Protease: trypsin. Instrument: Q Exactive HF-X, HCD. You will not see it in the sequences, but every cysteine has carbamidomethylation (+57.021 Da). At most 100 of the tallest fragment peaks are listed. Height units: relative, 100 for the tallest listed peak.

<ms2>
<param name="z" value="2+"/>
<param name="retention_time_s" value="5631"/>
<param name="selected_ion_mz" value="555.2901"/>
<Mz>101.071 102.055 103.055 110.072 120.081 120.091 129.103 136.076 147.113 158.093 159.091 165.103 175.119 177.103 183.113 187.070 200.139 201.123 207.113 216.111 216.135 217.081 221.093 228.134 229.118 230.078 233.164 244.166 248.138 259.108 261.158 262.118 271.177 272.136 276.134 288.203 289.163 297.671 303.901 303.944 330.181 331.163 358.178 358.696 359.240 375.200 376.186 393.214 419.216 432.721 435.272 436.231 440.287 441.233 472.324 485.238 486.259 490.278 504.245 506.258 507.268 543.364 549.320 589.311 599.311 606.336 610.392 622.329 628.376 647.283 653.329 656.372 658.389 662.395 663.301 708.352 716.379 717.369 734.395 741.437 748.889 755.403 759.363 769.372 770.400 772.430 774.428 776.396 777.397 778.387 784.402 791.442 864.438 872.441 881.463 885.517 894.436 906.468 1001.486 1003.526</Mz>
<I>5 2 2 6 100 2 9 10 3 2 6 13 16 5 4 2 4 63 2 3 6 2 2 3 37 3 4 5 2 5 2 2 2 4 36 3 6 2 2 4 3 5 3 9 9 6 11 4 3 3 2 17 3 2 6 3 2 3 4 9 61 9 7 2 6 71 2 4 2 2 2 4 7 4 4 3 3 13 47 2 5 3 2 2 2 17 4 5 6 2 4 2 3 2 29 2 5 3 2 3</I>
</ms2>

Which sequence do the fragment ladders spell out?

Charge 2+ and m/z 555.2901 put the neutral mass of the precursor at 1108.566 Da.

y ions in order from the C-terminus, measured from water plus a proton (19.018):
y1 175.119: +156.101 = R
y2 289.163: +114.044 = N
y3 436.231: +147.068 = F
y4 507.268: +71.037 = A
y5 606.336: +99.068 = V
y6 734.395: +128.059 = Q
y7 881.463: +147.068 = F
Intact peptide (MH+) less the final y ion: 228.11 = perhaps D + L/I, or E + V, or M + P (order unknown)

Stepping through the b ions from the N-terminus, beginning from a proton (1.007):
b2 229.118: +228.111 = perhaps D + L/I, or E + V, or M + P (order unknown)
b3 376.186: +147.068 = F
b4 504.245: +128.059 = Q

What the steps support is (228.111 Da)FQVAFNR; they leave the rest open.

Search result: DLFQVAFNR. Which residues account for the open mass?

DL accounts for the 228.111 gap (calc. 228.111).
Calculated mass 1108.567 Da; observed 1108.566 Da.

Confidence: 99%
Ion assignments: immonium F = 120.081 | y5 = 606.336 | a2 = 201.123 | y4 = 507.268 | y6 = 734.395 | b2 = 229.118 | int(FQ) = 276.134 | y7 = 881.463 | y3 = 436.231 | y1 = 175.119 | y6-NH3 = 717.369 | b3 = 376.186 | int(FQV) = 375.200 | y2 = 289.163 | immonium Q = 101.071 | y2-NH3 = 272.136 | b4 = 504.245 | int(LF-CO) = 233.164 | int(QV-CO) = 200.139 | b3-H2O = 358.178 | y7-NH3^2 = 432.721 | y7-NH3 = 864.438 | int(QV) = 228.134 | y7^2 = 441.233 | y1-NH3 = 158.093 | int(LF) = 261.158 | y5-NH3 = 589.311 | int(FN) = 262.118 | int(FQ-CO) = 248.138
Probable co-eluting peptide: YKDAANLLNDALAIR, 3+, precursor 554.31. Ions: y2 = 288.203 | y3 = 359.240 | y4 = 472.324 | y5 = 543.364 | y6 = 658.389 | y7 = 772.430 | b7 = 776.396 | y8 = 885.517 | b9 = 1003.526